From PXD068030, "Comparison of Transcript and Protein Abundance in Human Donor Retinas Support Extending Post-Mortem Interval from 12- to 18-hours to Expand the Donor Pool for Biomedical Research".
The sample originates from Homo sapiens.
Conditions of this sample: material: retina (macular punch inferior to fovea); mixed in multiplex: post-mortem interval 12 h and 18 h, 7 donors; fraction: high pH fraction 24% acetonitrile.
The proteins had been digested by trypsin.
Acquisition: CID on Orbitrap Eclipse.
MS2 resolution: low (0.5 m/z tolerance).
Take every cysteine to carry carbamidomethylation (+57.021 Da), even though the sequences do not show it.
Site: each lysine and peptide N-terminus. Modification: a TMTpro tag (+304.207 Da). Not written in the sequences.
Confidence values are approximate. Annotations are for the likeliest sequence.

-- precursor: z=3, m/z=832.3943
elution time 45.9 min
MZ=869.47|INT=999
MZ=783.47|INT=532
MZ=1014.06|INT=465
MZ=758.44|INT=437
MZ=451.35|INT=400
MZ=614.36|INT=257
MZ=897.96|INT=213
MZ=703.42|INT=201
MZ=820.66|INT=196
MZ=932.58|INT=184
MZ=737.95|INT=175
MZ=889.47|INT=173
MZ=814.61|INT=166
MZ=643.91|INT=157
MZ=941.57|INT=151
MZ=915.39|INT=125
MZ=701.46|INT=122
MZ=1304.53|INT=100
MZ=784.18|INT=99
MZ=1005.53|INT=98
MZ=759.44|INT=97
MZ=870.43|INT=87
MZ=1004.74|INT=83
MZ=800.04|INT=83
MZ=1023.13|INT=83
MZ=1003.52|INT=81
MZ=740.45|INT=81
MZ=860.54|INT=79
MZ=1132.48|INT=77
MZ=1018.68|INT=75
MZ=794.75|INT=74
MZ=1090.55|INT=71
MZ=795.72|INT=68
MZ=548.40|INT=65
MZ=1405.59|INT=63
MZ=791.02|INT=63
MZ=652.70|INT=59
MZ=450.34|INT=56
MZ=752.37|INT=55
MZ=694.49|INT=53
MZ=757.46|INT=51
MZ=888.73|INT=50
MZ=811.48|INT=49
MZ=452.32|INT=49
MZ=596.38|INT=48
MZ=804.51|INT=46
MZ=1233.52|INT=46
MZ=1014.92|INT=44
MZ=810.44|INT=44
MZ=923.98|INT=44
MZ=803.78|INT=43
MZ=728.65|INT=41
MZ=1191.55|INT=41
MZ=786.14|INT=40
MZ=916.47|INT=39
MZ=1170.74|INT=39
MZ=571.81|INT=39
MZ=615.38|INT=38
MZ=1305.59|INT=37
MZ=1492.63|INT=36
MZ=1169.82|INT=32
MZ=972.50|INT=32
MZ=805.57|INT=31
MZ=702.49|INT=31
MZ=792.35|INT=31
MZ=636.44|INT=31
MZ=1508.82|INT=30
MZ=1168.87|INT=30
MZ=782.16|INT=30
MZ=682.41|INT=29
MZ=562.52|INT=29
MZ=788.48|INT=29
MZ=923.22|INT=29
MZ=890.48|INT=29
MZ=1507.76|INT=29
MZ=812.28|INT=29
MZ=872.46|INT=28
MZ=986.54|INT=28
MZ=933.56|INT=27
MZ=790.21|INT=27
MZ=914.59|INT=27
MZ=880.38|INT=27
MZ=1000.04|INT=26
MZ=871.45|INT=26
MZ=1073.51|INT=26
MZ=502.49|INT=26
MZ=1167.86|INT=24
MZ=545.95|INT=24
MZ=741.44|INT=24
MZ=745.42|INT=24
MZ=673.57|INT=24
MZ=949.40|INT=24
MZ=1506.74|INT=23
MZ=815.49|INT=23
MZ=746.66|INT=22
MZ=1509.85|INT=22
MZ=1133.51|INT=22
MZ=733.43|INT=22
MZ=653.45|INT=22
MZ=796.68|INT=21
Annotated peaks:
869.47 → b14++
1014.06 → b17-H2O++
758.44 → y4
451.35 → y1
614.36 → y2
897.96 → b15++
703.42 → b11++
932.58 → b16-H2O++
737.95 → b12-H2O++
889.47 → y5
643.91 → b10-H2O++
941.57 → b16++
915.39 → b6
701.46 → y3
1304.53 → b10
759.44 → y4 isotope
1023.13 → b17++
1003.52 → y6
740.45 → y4-H2O
1132.48 → b8
1090.55 → y7
1405.59 → b11
752.37 → b5
452.32 → y1 isotope
1233.52 → b9
1191.55 → y8
916.47 → b6 isotope
615.38 → y2 isotope
1305.59 → b10 isotope
1492.63 → b12
972.50 → b7
702.49 → y3 isotope
682.41 → y10++
890.48 → y5 isotope
1073.51 → y7-NH3
1133.51 → b8 isotope
Top hit: SDSGTYGCTATSNMGSYK (0.99)
Modifications: only the fixed ones
Error: +0.4 ppm
Explained intensity: 60%
Cleavages seen: 13 of 17
Protein: Cell adhesion molecule 3 (CADM3, Q8N126)
Position in protein: 292-309
Organism: Homo sapiens
Neutral mass: 2494.161 Da
Order not shown by the fragments: S1-T5